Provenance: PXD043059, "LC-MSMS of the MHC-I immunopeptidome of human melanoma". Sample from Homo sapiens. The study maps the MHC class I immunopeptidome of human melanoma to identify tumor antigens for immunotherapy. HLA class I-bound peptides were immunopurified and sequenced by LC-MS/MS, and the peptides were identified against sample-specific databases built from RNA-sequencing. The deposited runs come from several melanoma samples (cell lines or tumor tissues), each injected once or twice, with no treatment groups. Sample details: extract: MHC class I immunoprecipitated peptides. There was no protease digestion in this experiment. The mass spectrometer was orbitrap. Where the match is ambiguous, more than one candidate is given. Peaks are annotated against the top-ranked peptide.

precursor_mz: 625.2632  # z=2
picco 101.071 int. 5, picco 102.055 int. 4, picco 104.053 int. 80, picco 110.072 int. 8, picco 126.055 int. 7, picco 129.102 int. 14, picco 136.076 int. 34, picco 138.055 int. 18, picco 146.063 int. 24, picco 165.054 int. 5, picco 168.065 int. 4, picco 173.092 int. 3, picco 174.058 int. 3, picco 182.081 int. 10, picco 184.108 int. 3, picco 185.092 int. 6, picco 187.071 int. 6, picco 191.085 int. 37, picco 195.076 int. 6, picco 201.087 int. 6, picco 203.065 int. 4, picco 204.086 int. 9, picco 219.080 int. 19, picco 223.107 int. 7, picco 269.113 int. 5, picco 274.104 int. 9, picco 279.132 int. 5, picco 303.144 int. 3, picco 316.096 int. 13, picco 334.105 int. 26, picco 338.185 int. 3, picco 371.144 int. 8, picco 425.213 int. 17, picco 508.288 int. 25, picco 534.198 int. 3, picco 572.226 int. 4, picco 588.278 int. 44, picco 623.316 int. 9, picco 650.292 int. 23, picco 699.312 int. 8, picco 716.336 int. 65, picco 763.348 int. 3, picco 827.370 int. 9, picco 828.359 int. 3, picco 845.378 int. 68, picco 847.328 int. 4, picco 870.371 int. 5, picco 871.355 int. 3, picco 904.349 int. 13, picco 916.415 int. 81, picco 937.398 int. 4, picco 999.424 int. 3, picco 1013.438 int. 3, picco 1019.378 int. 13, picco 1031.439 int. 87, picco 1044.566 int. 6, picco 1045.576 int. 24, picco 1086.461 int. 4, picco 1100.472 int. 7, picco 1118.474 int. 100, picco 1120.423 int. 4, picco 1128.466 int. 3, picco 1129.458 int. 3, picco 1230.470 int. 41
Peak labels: 101.071: Q immonium, 102.055: E immonium, 104.053: M immonium, 136.076: Y immonium, 173.092: internal AE-CO, 182.081: y1, 187.071: internal DA, 191.085: a2, 201.087: internal AE, 203.065: internal SD, 219.080: b2, 269.113: y2, 274.104: internal SDA, 316.096: b3-H2O, 334.105: b3, 425.213: y3, 588.278: y4, 699.312: y5-NH3, 716.336: y5, 827.370: y6-H2O, 828.359: y6-NH3, 845.378: y6, 916.415: y7, 1013.438: y8-H2O, 1031.439: y8, 1100.472: y9-H2O, 1118.474: y9
Suggested sequence: MSDAEQYRSY - 0.99
Formula: C52H76N14O20S
Monoisotopic mass: 1248.5081 Da
Intensity explained: 70%
Cleavages seen: 9 of 9
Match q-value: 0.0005
Protein match: Histone acetyltransferase type B catalytic subunit (HAT1, O14929)